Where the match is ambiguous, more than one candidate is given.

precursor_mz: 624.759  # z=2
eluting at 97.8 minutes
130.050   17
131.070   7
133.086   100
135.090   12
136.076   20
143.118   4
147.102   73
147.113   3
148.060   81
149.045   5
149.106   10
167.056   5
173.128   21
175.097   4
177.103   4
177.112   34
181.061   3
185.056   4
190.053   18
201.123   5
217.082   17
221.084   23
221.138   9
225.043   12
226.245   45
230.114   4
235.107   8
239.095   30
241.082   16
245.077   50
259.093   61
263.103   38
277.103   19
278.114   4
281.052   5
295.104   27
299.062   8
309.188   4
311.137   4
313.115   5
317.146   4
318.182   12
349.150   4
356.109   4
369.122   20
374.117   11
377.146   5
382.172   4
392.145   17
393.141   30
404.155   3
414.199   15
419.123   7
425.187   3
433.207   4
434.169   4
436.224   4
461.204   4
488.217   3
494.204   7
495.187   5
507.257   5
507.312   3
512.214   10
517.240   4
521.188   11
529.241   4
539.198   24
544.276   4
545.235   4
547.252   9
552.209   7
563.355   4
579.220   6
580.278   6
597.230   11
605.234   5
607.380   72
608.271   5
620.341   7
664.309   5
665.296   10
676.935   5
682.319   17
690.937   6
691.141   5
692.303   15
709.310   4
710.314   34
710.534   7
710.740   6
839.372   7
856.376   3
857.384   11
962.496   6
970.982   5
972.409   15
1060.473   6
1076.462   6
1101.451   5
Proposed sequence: YGGDFGLFDEE
Conf.: confident, 99%
Mods: none; Chemical formula: C57H73N11O21; Theoretical neutral mass: 1247.4982 Da; Backbone bonds with an ion: 8 of 10; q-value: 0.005; Order not fixed by the main ion series: Y1-G3
Matched peaks: [(130.05, "y1-H2O"), (136.08, "immonium Y"), (148.06, "y1"), (259.09, "y2-H2O"), (277.10, "y2"), (278.11, "b3"), (318.18, "internal-FGL"), (374.12, "y3-H2O"), (377.15, "internal-GGDF"), (392.15, "internal-FDE"), (393.14, "b4"), (433.21, "internal-DFGL"), (521.19, "y4-H2O"), (539.20, "y4"), (579.22, "b6-H2O"), (597.23, "b6"), (682.32, "a7"), (692.30, "b7-H2O"), (709.31, "y6"), (710.31, "b7"), (839.37, "b8-H2O"), (856.38, "y7"), (857.38, "b8"), (972.41, "b9"), (1101.45, "b10")]

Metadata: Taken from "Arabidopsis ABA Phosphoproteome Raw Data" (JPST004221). The analysed material came from Arabidopsis thaliana. Proteolysis was carried out with trypsin. The instrument was Q Exactive, and the fragmentation method was HCD.